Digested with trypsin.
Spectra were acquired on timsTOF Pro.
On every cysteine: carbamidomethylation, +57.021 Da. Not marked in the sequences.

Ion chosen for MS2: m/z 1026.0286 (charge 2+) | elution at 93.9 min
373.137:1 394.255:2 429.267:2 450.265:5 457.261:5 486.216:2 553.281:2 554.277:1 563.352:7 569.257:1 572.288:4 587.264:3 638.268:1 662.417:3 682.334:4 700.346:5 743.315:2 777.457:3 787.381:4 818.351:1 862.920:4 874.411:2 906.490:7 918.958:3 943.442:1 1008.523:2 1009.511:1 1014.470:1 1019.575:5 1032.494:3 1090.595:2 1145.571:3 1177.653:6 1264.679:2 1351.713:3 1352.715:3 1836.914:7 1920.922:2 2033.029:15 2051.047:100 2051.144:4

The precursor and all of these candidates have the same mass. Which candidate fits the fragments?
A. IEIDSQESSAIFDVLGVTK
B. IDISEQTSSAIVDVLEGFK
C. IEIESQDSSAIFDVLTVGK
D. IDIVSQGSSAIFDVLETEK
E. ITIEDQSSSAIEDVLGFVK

E, i.e. ITIEDQSSSAIEDVLGFVK. Count the b and y ions that match: 0 for A, 9 for B, 3 for C, 0 for D and 19 for E.

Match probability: 0.99
Assigned peaks: 429.267 is a4, 450.265 is y4, 457.261 is b4, 486.216 is int. IEDQ, 554.277 is b5-H2O, 563.352 is y5, 572.288 is b5, 662.417 is y6, 682.334 is b6-H2O, 700.346 is b6, 777.457 is y7, 787.381 is b7, 874.411 is b8, 906.490 is y8, 918.958 is y17^2, 943.442 is b9-H2O, 1014.470 is b10-H2O, 1019.575 is y9, 1032.494 is b10, 1090.595 is y10, 1145.571 is b11, 1177.653 is y11, 1264.679 is y12, 1351.713 is y13, 1352.715 is y13 M+1, 1836.914 is y17, 1920.922 is y18-NH3, 2051.047 is prec